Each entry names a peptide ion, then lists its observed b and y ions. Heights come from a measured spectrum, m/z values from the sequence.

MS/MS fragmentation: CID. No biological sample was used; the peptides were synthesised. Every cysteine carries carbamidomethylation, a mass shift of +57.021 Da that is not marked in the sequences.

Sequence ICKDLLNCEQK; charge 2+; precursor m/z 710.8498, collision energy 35
274.122	24	b2
275.171	9	y2
315.668	1	b5^2
372.210	1	b6^2
402.217	6	b3
404.214	8	y3
429.231	1	b7^2
509.246	1	b8^2
510.245	2	y8^2
517.244	32	b4
564.245	28	y4
574.292	75	y9^2
630.328	30	b5
637.797	6	b10^2
654.308	93	y10^2
678.288	100	y5
743.412	40	b6
791.372	56	y6
857.455	13	b7
904.456	54	y7
1017.486	6	b8
1019.483	86	y8
1146.528	21	b9
1147.578	66	y9
1274.587	13	b10
1307.608	1	y10

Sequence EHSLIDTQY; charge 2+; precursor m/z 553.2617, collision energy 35
182.081	38	y1
234.116	1	b4^2
267.109	3	b2
310.140	18	y2
348.172	1	b6^2
354.141	3	b3
398.695	14	b7^2
411.187	16	y3
462.725	60	b8^2
467.225	6	b4
488.740	1	y8^2
526.214	54	y4
580.309	61	b5
639.298	5	y5
695.336	24	b6
752.383	1	y6
796.384	24	b7
839.415	2	y7
924.442	100	b8
976.473	1	y8

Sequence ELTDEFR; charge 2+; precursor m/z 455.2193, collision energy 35
175.119	28	y1
243.134	9	b2
283.632	1	y4^2
322.187	100	y2
334.156	85	y5^2
344.182	2	b3
451.230	2	y3
459.209	1	b4
566.257	49	y4
588.251	2	b5
667.305	40	y5
735.320	1	b6
780.389	1	y6

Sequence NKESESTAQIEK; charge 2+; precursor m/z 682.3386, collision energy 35
243.145	13	b2
276.155	8	y2
338.151	2	b6^2
345.195	1	y6^2
372.188	27	b3
388.675	1	b7^2
388.711	1	y7^2
389.239	9	y3
424.193	2	b8^2
453.232	1	y8^2
459.220	5	b4
488.223	1	b9^2
517.298	7	y4
544.765	2	b10^2
561.270	1	y10^2
588.262	24	b5
588.335	24	y5
609.286	2	b11^2
625.317	24	y11^2
675.294	5	b6
689.383	6	y6
776.342	42	b7
776.415	42	y7
847.379	6	b8
905.457	20	y8
975.438	13	b9
992.490	100	y9
1088.522	13	b10
1121.532	89	y10
1217.564	13	b11
1249.627	1	y11

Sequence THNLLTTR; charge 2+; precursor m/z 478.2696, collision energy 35
175.119	3	y1
239.114	45	b2
276.167	2	y2
290.166	1	b5^2
302.195	1	y5^2
353.157	12	b3
359.216	1	y6^2
377.214	13	y3
427.746	30	y7^2
466.241	16	b4
490.298	20	y4
579.325	7	b5
603.382	25	y5
680.373	1	b6
717.425	100	y6
781.420	1	b7
854.484	1	y7